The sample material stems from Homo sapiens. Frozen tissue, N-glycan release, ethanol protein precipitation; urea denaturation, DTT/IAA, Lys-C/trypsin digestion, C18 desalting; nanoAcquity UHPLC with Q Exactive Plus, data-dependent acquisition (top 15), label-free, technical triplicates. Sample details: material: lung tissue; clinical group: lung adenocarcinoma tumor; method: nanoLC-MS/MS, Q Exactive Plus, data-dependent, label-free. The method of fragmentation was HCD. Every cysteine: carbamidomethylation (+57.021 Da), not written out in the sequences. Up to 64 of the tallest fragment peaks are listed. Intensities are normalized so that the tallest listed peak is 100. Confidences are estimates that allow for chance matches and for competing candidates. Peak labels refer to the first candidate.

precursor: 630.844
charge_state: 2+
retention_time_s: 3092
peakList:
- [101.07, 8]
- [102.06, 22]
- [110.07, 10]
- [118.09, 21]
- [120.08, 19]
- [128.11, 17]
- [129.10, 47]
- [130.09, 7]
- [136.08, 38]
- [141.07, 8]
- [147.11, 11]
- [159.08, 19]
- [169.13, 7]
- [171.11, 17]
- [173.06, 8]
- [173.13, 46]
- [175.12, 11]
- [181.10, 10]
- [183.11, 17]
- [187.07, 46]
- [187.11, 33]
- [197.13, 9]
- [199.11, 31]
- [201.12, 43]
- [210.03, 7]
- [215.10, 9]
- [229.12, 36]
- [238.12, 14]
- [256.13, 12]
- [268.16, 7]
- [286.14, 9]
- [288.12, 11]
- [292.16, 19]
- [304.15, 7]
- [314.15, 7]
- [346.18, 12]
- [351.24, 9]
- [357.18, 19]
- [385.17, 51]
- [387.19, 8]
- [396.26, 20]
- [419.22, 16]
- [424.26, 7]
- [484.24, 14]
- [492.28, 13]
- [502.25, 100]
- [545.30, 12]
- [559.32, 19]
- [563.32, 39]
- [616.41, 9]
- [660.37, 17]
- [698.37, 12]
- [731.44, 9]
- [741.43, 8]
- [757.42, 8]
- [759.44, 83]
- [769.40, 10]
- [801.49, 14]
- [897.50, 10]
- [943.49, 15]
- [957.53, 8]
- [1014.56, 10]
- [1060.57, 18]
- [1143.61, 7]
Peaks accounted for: Imm-E = 102.06, y1 = 118.09, Imm-Y = 136.08, int TG-H2O = 141.07, int TG = 159.08, int PV-CO = 169.13, int PT-CO = 171.11, a2 = 173.13, int PT-H2O = 181.10, b2-H2O = 183.11, int GE = 187.07, int PV = 197.13, int PT = 199.11, b2 = 201.12, y2-H2O = 229.12, int PTG-H2O = 238.12, int PTG = 256.13, int APV = 268.16, y3-H2O = 286.14, int TGE = 288.12, int YK = 292.16, y3 = 304.15, b3-H2O = 346.18, int PTGE = 385.17, y4-H2O = 387.19, int KAPV = 396.26, y5-H2O = 484.24, b4 = 492.28, y5 = 502.25, b5-H2O = 545.30, b5 = 563.32, b6 = 660.37, y7 = 698.37, a7 = 731.44, b7-H2O = 741.43, b7 = 759.44, y8 = 769.40, y9 = 897.50, b9 = 957.53, b10 = 1014.56, y10 = 1060.57, b11 = 1143.61
Candidate: VTYKAPVPTGEV
Conf.: 99%
Calculated monoisotopic mass: 1259.6762 Da | Species: Homo sapiens | Observed mass: 1259.673 Da | Stretches of unproven order: V1-T2, P8-T9